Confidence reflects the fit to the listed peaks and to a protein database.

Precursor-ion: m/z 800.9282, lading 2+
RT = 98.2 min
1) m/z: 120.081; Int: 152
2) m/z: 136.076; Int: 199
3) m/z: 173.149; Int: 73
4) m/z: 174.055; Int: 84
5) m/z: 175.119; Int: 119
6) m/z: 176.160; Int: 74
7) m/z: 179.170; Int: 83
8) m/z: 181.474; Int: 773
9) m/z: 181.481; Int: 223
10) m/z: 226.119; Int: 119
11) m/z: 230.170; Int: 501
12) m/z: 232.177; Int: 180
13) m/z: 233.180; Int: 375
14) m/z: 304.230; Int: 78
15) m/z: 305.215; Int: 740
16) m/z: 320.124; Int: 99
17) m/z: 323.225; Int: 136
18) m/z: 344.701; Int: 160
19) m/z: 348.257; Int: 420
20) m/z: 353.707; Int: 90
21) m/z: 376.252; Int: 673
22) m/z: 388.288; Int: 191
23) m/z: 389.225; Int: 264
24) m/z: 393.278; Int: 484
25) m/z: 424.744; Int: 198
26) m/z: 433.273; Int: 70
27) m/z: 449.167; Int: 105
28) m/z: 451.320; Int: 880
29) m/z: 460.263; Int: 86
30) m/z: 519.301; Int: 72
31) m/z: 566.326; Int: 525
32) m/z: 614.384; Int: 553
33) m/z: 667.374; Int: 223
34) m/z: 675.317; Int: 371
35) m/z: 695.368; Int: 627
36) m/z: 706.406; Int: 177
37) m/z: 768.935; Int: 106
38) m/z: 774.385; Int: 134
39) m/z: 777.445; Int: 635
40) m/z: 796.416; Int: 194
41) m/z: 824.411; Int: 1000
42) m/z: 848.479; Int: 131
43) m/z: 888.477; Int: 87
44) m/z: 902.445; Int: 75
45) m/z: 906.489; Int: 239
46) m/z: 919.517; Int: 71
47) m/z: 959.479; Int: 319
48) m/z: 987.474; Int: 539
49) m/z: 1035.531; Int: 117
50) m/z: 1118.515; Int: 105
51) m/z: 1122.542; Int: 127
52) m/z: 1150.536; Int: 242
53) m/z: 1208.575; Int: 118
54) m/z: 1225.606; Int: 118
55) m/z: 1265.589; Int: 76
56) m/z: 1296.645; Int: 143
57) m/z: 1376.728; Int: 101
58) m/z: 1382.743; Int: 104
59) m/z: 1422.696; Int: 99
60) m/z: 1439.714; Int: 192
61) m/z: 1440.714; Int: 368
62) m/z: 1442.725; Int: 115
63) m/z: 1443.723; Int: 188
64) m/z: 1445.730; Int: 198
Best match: (+304.21)-AW(+3.99)EEYYK(+304.21)
Estimated probability: 90%
Close rivals: none found
Mass error: -0.7 ppm | Share of listed intensity explained: 54% | Cleavages seen: 6 of 6
Assigned peaks: y1 +K(+304.21) = 451.320, y2 +Y = 614.384, y3 +Y = 777.445, y4 +E = 906.489, y5 +E = 1035.531, y6 +W(+3.99) = 1225.606, b1 +(+304.21)-A = 376.252, b2 +W(+3.99) = 566.326, b3 +E = 695.368, b4 +E = 824.411, b5 +Y = 987.474, b6 +Y = 1150.536, y4-H2O = 888.477, y6-NH3 = 1208.575, a1 = 348.257, a3 = 667.374, a4 = 796.416, a5 = 959.479, a6 = 1122.542, int W(+3.99)E = 320.124, int W(+3.99)EE = 449.167, immonium Y = 136.076, intact tag = 305.215

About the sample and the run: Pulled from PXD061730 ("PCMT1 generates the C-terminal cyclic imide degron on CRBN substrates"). The study covers Homo sapiens and Mus musculus. Sample details: run type: fraction series; material: hippocampus; tmt channels: wild type and Crbn knockout mice (4 each); fraction: 7. Peptides were produced with trypsin as the protease. Mass spectrometer: Orbitrap Eclipse. Fragmentation method: HCD.